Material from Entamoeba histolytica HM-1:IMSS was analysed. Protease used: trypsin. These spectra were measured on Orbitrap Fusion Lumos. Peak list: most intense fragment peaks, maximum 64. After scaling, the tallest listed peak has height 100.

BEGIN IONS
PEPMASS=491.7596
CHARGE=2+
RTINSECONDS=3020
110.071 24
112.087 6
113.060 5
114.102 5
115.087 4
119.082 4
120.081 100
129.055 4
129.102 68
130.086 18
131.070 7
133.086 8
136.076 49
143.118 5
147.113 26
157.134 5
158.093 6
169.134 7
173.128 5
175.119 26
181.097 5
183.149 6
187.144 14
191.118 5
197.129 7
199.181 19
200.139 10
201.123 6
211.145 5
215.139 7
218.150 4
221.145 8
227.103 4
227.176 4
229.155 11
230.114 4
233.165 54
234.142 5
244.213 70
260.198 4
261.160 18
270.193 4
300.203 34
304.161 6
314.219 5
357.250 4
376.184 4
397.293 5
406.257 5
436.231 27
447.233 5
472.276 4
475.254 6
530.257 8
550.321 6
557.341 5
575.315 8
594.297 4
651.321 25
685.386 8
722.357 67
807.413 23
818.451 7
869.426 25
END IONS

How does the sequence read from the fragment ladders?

Neutral mass 981.505 Da (precursor m/z 491.7596, 2+).

Start at 19.018 (water plus a proton) and follow the y series from the C-terminus:
y1 175.119: +156.101 = R
y? 447.233: +272.114 = an unresolved gap
y? 594.297: +147.064 = F
y? 651.321: +57.024 = G
y? 722.357: +71.036 = A
y? 869.426: +147.069 = F
From: last y ion; to: whole peptide (MH+); difference: 113.09 = L/I

So far the sequence reads LFAGF(272.114 Da)R, with masses in place of the unread parts. Read L as L or I.

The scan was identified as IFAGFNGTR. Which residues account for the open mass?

- NGT: calculated 272.112, observed 272.114
Peptide mass: 981.503 Da (calculated).

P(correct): 0.99
Interpreted peaks: 112.09 imm(R-NH3), 120.08 imm(F), 158.09 y1-NH3+, 175.12 y1+, 233.17 a2+, 261.16 b2+, 447.23 y4+, 594.30 y5+, 651.32 y6+, 722.36 y7+, 869.43 y8+